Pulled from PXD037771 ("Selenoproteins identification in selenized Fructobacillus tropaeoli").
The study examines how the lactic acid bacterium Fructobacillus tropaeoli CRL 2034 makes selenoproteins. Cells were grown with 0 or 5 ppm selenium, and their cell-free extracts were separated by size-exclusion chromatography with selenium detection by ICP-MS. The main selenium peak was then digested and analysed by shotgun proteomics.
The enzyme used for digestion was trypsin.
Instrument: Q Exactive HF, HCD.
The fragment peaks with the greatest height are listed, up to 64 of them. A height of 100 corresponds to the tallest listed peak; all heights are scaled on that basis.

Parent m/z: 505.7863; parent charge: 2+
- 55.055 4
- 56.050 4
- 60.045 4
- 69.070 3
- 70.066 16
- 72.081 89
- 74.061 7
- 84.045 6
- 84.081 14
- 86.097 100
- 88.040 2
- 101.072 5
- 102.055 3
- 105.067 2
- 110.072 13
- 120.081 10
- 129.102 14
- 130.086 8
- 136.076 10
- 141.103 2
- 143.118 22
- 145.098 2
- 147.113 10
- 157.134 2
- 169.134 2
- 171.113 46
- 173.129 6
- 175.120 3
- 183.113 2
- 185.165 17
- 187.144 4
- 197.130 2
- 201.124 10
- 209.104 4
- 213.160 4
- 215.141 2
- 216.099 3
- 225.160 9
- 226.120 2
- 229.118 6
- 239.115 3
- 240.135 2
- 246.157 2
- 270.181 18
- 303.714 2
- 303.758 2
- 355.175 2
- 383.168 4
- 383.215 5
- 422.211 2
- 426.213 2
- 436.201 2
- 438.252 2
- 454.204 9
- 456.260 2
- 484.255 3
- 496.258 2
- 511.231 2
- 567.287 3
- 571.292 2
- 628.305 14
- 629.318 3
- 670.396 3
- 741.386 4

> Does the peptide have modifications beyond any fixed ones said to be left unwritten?
None.

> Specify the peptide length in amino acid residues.
Residue count: 11.

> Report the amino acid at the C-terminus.
V (valine).

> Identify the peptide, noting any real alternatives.
1. VAVIGSTHAGV | 99%

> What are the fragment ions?
immonium L/I (86.097); immonium V (72.081); b2 (171.113); a2 (143.118); b3 (270.181); int(VI-CO) (185.165); y7 (628.305); immonium H (110.072); immonium T (74.061); b8(2+) (383.215); int(VI) (213.160); y8 (741.386); int(GSTH) (383.168); int(HA) (209.104); immonium S (60.045); int(TH) (239.115); y5 (484.255); y10(2+) (456.260); y6 (571.292)